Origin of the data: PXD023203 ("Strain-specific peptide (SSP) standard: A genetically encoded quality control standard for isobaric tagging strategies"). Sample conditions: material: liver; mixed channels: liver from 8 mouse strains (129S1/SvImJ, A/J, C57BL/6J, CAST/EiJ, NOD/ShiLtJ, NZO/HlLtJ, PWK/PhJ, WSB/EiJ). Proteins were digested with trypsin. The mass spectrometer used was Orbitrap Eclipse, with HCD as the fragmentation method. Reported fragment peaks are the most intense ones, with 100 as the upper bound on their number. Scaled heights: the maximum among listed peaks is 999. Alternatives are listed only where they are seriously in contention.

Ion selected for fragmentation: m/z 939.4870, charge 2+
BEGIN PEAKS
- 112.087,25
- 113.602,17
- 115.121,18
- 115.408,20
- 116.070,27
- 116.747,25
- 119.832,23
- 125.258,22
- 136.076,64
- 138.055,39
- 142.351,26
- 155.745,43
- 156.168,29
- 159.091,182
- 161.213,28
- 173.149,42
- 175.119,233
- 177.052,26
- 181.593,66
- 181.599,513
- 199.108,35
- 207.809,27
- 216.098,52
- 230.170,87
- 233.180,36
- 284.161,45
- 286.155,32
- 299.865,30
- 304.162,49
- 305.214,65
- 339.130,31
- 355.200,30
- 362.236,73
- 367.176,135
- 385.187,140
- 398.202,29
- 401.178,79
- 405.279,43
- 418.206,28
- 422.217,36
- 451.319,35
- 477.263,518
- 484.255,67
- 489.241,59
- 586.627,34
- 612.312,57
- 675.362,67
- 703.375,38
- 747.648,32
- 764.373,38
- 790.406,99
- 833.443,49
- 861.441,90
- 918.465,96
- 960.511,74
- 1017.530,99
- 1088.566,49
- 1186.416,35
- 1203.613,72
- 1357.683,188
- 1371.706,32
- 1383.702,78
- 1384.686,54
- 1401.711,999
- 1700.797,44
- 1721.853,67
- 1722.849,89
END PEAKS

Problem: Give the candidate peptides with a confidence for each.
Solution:
* [+304.2071]-GDPTWVQSTIANER, near certain

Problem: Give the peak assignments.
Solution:
| m/z | ion |
|---|---|
| 112.087 | immonium R-NH3 |
| 159.091 | immonium W |
| 175.119 | y1 |
| 199.108 | int(PT) |
| 216.098 | int(QS) |
| 286.155 | int(WV) |
| 304.162 | y2 |
| 305.214 | cleaved tag |
| 362.236 | b1 |
| 367.176 | int(PTW-H2O) |
| 385.187 | int(PTW) |
| 401.178 | y3-NH3 |
| 418.206 | y3 |
| 477.263 | b2 |
| 484.255 | int(PTWV) |
| 489.241 | y4 |
| 612.312 | int(PTWVQ) |
| 675.362 | b4 |
| 703.375 | y6 |
| 790.406 | y7 |
| 833.443 | a5 |
| 861.441 | b5 |
| 918.465 | y8 |
| 960.511 | b6 |
| 1017.530 | y9 |
| 1088.566 | b7 |
| 1203.613 | y10 |
| 1383.702 | y12-H2O |
| 1384.686 | y12-NH3 |
| 1401.711 | y12 |